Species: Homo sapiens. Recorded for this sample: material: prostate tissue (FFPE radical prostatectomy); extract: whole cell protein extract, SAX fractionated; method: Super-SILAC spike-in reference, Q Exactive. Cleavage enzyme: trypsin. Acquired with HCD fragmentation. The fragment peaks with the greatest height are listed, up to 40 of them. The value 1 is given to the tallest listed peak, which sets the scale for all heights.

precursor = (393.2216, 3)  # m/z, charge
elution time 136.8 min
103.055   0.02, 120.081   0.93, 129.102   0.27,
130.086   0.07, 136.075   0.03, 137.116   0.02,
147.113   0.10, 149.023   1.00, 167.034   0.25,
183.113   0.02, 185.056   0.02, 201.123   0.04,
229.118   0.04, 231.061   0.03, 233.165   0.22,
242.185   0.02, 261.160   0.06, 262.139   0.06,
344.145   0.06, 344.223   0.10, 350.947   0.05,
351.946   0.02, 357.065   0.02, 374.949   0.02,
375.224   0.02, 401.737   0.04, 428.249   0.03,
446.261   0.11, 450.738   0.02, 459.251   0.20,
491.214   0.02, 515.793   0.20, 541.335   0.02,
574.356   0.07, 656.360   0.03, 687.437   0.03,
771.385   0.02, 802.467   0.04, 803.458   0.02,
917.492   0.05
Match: FLDDLKALDK 0.99
Modified residues: none
Chemical formula: C54H88N12O17
Calculated monoisotopic mass: 1176.6390 Da
Mass error: +3.3 ppm
Explained intensity: 65%
Protein match: Syntaxin-binding protein 2 (STXBP2, Q15833)
Measured neutral mass: 1176.643 Da
Order not shown by the fragments: none
Peaks accounted for: Imm-F at 120.081, y1-H2O at 129.102, a2 at 233.165, y9^2 at 515.793, y8^2 at 459.251, y4 at 446.261, y1 at 147.113, y6^2 at 344.223, y5 at 574.356, y1-NH3 at 130.086, int. LDD at 344.145, y2 at 262.139, b2 at 261.160, y8 at 917.492, int. LD-CO at 201.123, y7 at 802.467, int. LD at 229.118, y7^2 at 401.737, int. DD at 231.061, y6 at 687.437, y4-H2O at 428.249, y3 at 375.224, b4 at 491.214, int. LK at 242.185, y8-NH3^2 at 450.738